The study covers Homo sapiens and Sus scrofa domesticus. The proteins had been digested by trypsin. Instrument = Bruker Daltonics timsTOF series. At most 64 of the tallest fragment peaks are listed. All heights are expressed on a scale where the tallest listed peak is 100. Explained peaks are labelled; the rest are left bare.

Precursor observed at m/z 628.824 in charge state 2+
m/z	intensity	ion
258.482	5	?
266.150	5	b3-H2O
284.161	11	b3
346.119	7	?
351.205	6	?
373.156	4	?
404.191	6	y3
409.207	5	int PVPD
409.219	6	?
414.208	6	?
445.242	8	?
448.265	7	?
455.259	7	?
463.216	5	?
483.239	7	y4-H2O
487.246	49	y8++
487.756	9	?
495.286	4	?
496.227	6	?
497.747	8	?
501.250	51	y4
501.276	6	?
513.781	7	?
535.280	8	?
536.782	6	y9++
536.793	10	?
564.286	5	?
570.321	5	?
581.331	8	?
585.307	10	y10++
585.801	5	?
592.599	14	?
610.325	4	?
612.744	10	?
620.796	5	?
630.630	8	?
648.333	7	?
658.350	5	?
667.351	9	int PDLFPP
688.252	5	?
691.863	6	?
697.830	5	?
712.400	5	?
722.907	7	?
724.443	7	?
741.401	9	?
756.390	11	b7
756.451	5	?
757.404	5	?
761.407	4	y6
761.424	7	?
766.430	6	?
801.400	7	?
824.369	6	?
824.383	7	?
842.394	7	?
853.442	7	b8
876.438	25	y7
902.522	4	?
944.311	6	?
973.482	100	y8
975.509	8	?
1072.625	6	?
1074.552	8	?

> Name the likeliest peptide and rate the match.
{"SPVPDLFPPC(+57.02)K": "99%"}

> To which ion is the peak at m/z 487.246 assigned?
The peak at m/z 487.246 comes from y8++, that is, the last 8 residues (PDLFPPCK), charge 2+.

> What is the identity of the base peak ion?
The ion y8 gives the peak at m/z 973.482; it corresponds to the last 8 residues (PDLFPPCK), charge 1+.

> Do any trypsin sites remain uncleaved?
No missed sites.